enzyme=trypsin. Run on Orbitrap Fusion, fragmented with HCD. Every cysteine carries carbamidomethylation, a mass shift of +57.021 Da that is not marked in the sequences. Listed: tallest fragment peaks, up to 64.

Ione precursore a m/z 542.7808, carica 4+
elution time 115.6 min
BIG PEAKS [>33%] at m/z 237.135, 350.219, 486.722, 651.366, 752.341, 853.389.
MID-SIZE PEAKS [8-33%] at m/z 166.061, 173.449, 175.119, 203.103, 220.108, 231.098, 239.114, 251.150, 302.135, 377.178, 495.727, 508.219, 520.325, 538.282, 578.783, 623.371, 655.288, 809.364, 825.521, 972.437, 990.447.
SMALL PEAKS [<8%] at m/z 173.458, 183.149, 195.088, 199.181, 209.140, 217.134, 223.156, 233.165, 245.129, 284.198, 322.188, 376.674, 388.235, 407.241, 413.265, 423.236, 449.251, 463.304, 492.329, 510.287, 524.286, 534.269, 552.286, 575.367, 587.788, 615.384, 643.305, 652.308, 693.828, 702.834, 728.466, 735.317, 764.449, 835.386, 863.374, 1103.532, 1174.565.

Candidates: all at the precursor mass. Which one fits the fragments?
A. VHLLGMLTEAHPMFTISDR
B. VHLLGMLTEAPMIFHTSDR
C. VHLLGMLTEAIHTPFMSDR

C; VHLLGMLTEAIHTPFMSDR.

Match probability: 99%
What each peak is:
  175.119 y1+
  203.103 internal TE-CO
  209.140 a2+
  217.134 internal PF-CO
  223.156 internal HL-CO
  231.098 internal TE
  237.135 b2+
  239.114 internal HT
  245.129 internal PF
  251.150 internal HL
  284.198 internal LLG
  302.135 internal TEA
  322.188 internal AIH
  350.219 b3+
  376.674 y6++
  377.178 y3+
  423.236 internal AIHT
  449.251 internal IHTP
  463.304 b4+
  486.722 y8-H2O++
  492.329 a5+
  495.727 y8++
  508.219 y4+
  520.325 b5+
  524.286 b10-H2O++
  538.282 precursor-H2O++++
  578.783 y10-H2O++
  587.788 y10++
  623.371 a6+
  643.305 y11-H2O++
  651.366 b6+
  652.308 y11++
  655.288 y5+
  693.828 y12-H2O++
  702.834 y12++
  735.317 y6-NH3+
  752.341 y6+
  764.449 b7+
  835.386 y7-H2O+
  853.389 y7+
  972.437 y8-H2O+
  990.447 y8+
  1103.532 y9+
  1174.565 y10+